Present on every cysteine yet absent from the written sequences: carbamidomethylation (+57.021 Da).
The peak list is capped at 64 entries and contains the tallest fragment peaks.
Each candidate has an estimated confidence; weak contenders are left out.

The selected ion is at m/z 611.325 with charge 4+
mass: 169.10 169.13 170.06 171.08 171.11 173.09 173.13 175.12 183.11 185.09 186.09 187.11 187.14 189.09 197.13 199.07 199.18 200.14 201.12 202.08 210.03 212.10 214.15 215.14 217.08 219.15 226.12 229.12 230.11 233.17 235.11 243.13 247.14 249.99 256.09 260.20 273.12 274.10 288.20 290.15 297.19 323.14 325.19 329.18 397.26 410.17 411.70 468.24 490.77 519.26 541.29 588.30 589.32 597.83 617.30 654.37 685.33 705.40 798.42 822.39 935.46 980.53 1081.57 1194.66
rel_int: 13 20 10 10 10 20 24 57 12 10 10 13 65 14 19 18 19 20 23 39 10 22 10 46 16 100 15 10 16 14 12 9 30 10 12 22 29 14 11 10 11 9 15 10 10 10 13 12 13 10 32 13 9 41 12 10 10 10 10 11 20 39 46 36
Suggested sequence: FVSNAK[+43.0058]SEGATILTGGSRPEHLK
P(correct): 35%
Also possible: another sequence or form (65%)
Assigned peaks: {"260.20": "y2", "397.26": "y3", "980.53": "y9", "490.77": "y9++", "1081.57": "y10", "541.29": "y10++", "1194.66": "y11", "597.83": "y11++", "654.37": "y12++", "247.14": "b2", "519.26": "b5", "589.32": "y11-NH3++", "219.15": "a2", "202.08": "GGS internal", "212.10": "GAT-H2O internal", "230.11": "GAT internal", "256.09": "SEG-H2O internal", "273.12": "SNA internal", "274.10": "SEG internal", "329.18": "LTGG internal"}

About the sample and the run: enzyme=trypsin. Ions fragmented via HCD.